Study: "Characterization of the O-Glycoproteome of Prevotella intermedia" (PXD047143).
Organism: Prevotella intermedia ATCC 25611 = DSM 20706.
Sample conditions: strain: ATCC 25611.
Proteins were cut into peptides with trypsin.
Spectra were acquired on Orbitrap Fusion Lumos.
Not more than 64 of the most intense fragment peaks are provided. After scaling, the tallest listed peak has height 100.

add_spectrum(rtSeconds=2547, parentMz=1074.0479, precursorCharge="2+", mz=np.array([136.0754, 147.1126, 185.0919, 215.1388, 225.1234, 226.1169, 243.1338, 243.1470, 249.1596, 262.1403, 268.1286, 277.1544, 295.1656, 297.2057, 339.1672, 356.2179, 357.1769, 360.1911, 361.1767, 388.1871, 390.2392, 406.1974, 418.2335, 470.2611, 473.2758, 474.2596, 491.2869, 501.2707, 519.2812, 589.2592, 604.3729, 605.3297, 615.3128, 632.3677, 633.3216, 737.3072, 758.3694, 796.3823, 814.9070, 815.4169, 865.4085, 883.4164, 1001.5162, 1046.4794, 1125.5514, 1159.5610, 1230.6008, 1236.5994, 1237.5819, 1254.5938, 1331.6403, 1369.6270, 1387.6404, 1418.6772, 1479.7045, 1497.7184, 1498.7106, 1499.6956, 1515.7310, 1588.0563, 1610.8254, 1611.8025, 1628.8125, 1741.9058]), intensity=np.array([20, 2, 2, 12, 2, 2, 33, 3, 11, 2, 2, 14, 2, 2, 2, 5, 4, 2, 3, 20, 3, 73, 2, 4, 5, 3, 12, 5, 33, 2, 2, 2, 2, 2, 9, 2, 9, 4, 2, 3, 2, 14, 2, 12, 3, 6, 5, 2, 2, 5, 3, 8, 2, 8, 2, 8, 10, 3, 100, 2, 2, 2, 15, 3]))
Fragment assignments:
immonium Y 136.0754
y1 147.1126
internal PS 185.0919
a2 215.1388
b2-H2O 225.1234
b2 243.1338
internal NK 243.1470
internal IY-CO 249.1596
y2 262.1403
internal IY 277.1544
internal PSTA 357.1769
b3-H2O 388.1871
internal IYI 390.2392
b3 406.1974
internal PSTAL 470.2611
a4 491.2869
b4-H2O 501.2707
b4 519.2812
a5 604.3729
y5-H2O 615.3128
b5 632.3677
y5 633.3216
y13^2 758.3694
y6 796.3823
y14^2 814.9070
y7-H2O 865.4085
y7 883.4164
y8 1046.4794
y9 1159.5610
y10 1230.6008
y11 1331.6403
y12 1418.6772
y13-H2O 1497.7184
y13-NH3 1498.7106
y13 1515.7310
b14-NH3 1611.8025
b14 1628.8125
y15 1741.9058
ID: EIYIIPSTALYSYNKEDK, high
Modified residues: none
Molecular formula: C99H151N21O32
Calculated mass: 2146.0834 Da
Mass error: -1.0 ppm
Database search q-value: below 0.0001
Protein's organism: Prevotella intermedia
Observed mass: 2146.081 Da